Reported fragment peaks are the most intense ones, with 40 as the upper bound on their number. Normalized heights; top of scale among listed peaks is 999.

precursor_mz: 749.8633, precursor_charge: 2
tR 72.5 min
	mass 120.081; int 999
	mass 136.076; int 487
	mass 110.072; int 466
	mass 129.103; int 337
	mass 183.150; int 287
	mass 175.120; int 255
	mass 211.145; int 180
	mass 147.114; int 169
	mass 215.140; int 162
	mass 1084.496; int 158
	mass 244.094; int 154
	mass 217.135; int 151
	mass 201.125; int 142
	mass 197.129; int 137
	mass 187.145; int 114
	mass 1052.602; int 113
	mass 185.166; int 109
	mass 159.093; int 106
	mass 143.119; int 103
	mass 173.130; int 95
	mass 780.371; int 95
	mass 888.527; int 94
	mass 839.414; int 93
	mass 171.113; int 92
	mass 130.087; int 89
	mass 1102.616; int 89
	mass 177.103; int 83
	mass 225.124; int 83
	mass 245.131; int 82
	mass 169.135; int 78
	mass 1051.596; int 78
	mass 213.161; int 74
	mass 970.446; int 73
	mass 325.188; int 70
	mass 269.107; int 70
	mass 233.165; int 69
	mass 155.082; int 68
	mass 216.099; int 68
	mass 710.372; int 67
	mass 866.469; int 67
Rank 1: GFPLNMESIMFGR (probable)
Molecular formula: C67H103N17O18S2; Theoretical neutral mass: 1497.7108 Da; Precursor error: +0.8 ppm; Matched intensity: 29%; Backbone bonds with an ion: 5 of 12; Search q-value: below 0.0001; Residues the ladder does not order: G1-L4, S8-G12
Marked peaks: {"175.12": "y1 +R", "710.37": "y6", "839.41": "y7 +E", "970.45": "y8 +M", "1084.50": "y9 +N", "177.10": "a2", "325.19": "internal-PLN", "120.08": "Imm-F"}

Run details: The peptides result from digestion with trypsin. The method of fragmentation was HCD.